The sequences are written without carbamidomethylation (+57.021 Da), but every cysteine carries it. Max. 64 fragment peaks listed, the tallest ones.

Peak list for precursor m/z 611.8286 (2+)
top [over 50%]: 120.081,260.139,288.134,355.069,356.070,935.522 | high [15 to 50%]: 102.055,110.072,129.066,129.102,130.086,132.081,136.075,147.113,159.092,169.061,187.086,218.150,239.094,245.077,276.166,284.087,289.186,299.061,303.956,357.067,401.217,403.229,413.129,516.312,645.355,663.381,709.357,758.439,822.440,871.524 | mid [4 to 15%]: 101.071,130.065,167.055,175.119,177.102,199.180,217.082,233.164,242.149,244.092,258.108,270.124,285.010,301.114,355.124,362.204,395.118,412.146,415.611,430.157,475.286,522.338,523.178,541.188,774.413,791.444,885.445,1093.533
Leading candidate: TWLLSM[+15.9949]IQSK (secure)
Modified residues: oxidation on M6; Theoretical neutral mass: 1221.6427 Da; Precursor error: -0.1 ppm; Share of listed intensity explained: 37%; Protein: Nuclear RNA export factor 1 (Nxf1, Q99JX7); Species: Mus musculus; Neutral mass: 1221.643 Da; Order not fixed by the main ion series: T1-W2, S5-M6, Q8-S9
Fragment ions: 101.071 -> imm. Q, 129.102 -> y1-H2O, 130.086 -> y1-NH3, 147.113 -> y1, 159.092 -> imm. W, 260.139 -> a2, 270.124 -> b2-H2O, 288.134 -> b2, 362.204 -> y3, 401.217 -> b3, 475.286 -> y4, 645.355 -> y6-CH4SO, 709.357 -> y6, 758.439 -> y7-CH4SO, 822.440 -> y7, 871.524 -> y8-CH4SO, 935.522 -> y8

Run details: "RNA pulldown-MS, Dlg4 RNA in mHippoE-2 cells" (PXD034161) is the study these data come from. The analysed material came from Mus musculus. The study seeks RNA-binding proteins that prefer m6A-modified RNA, using a biotinylated RNA bait from a known m6A site in the Dlg4 (PSD-95) mRNA 3'-UTR. Lysates of a mouse hippocampal cell line were pulled down with m6A-RNA, unmodified A-RNA or no RNA, and the eluates were compared by proteomics. Conditions of this sample: strain: mHippoE-2; material: hippocampal cell line lysate; extract: RNA pulldown, streptavidin-agarose, biotin elution. Proteins were digested with trypsin. The instrument was Q Exactive HF.